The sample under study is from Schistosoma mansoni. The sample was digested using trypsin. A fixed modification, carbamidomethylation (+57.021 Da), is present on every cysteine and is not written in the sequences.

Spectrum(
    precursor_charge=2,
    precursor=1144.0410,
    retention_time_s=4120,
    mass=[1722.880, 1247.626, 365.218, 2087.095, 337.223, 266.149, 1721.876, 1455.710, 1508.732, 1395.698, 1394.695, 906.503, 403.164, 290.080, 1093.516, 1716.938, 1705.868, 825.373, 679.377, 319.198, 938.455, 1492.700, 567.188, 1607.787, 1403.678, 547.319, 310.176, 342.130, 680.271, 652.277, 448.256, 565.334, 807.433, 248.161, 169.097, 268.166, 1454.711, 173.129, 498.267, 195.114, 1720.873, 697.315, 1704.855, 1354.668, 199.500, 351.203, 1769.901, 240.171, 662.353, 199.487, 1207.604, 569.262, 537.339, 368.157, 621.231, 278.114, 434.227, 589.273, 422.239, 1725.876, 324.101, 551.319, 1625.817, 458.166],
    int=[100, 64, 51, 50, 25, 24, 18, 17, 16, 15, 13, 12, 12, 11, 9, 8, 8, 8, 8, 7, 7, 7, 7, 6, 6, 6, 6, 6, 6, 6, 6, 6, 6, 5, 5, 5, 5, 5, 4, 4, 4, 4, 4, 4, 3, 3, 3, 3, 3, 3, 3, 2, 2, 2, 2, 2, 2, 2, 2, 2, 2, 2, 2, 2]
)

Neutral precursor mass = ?
The expression (m/z − 1.00728) × 2 evaluates to 2286.067 Da.

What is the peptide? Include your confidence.
GGYCELVNFPEDVQQQLYK (prob. 99%)

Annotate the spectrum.
310.176 (y(2) +YK); 551.319 (y(4) +QL); 679.377 (y(5) +Q); 807.433 (y(6) +Q); 906.503 (y(7) +V); 1247.626 (y(10) +PED); 1394.695 (y(11) +F); 1508.732 (y(12) +N); 278.114 (b(3) +GGY); 567.188 (b(5) +CE); 680.271 (b(6) +L); 662.353 (y(5)-NH3); 652.277 (a(6)); 342.130 (internal PED); 403.164 (internal CEL); 498.267 (internal QQQL); 697.315 (internal PEDVQQ); 1395.698 (y(11) isotope)
Probable co-eluting peptide: TVPPAVPGITFLSGGQSELDATK, charge 2, m/z 1143.10; its peaks: 248.161 (y(2)); 319.198 (y(3)); 434.227 (y(4)); 565.334 (b(6)); 1720.873 (y(17))